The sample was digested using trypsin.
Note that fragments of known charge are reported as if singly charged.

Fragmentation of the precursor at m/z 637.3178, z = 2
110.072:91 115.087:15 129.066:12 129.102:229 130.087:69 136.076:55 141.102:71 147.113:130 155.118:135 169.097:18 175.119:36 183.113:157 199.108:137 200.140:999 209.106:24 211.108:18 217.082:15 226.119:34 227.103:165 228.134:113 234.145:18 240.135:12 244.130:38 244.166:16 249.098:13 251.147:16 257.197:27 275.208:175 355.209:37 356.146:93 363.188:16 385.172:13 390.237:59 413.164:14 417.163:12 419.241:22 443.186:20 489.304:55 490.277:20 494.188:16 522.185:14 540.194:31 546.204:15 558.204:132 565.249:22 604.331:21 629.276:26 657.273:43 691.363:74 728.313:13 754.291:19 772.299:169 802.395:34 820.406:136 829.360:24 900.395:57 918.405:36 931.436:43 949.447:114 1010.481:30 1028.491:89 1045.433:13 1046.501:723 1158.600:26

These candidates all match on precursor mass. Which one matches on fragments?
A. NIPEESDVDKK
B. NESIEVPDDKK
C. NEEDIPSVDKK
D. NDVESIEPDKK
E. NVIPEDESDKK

(A)
Matched ions (b and y): 10 for A, 3 for B, 4 for C, 3 for D and 3 for E.

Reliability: 99%
Fragment assignments: 147.113: y1 +K | 275.208: y2 +K | 390.237: y3 +D | 489.304: y4 +V | 604.331: y5 +D | 691.363: y6 +S | 820.406: y7 +E | 949.447: y8 +E | 1046.501: y9 +P | 228.134: b2 +NI | 129.102: y1-H2O | 130.087: y1-NH3 | 257.197: y2-H2O | 802.395: y7-H2O | 931.436: y8-H2O | 1028.491: y9-H2O | 211.108: b2-NH3 | 200.140: a2 | 199.108: internal PE-CO | 217.082: internal ES | 227.103: internal PE | 244.130: internal DK | 356.146: internal PEE | 417.163: internal SDVD | 558.204: internal PEESD | 657.273: internal PEESDV